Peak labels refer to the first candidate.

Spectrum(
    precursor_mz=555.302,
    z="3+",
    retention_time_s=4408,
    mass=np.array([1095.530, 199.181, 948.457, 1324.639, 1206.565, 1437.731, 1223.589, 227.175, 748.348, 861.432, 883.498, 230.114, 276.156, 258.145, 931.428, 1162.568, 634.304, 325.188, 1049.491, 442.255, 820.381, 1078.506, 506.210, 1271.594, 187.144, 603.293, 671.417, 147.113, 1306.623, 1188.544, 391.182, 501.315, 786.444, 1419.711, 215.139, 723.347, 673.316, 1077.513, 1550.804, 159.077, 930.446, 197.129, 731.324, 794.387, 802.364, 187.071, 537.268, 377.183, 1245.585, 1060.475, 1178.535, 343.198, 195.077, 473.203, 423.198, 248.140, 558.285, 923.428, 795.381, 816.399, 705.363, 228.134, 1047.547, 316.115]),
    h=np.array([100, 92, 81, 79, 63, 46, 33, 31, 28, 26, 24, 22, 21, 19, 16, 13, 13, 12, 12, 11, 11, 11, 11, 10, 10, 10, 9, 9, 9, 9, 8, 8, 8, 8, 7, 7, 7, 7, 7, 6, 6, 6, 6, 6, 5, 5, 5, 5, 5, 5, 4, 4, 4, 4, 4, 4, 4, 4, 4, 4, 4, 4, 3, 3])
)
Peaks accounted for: 147.113 (y1); 276.156 (y2); 391.182 (y3); 506.210 (y4); 634.304 (y5); 748.348 (y6); 861.432 (y7); 948.457 (y8); 1095.530 (y9); 1223.589 (y10); 1324.639 (y11); 1437.731 (y12); 1550.804 (y13); 227.175 (b2); 258.145 (y2-H2O); 731.324 (y6-NH3); 930.446 (y8-H2O); 1077.513 (y9-H2O); 1078.506 (y9-NH3); 1206.565 (y10-NH3); 603.293 (y10-H2O++); 1306.623 (y11-H2O); 1419.711 (y12-H2O); 786.444 (b7-NH3); 199.181 (a2); 187.144 (IT-CO internal); 197.129 (IT-H2O internal); 215.139 (IT internal); 228.134 (LN internal); 230.114 (TQ internal); 325.188 (ITQ-H2O internal); 343.198 (ITQ internal); 377.183 (TQF internal); 473.203 (NKDD internal)
Putative peptide: LIITQFSLNKDDEK
Chance of being right: 0.99
PTMs: none | Calculated monoisotopic mass: 1662.8829 Da | Matched intensity: 79% | Bond coverage: 13 of 13 | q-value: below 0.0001 | Protein: Uncharacterized protein (g.18179, A0A1B6FYU9) | Residues: 186-199

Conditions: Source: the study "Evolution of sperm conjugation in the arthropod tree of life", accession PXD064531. Conditions of this sample: organism: Cuerna striata; material: spermatostyles (pooled from several males); extract: SDS-PAGE gel slice, in-gel tryptic digest; fraction: gel slice 2. Protein digestion was performed with trypsin. MS used: Orbitrap Fusion Lumos.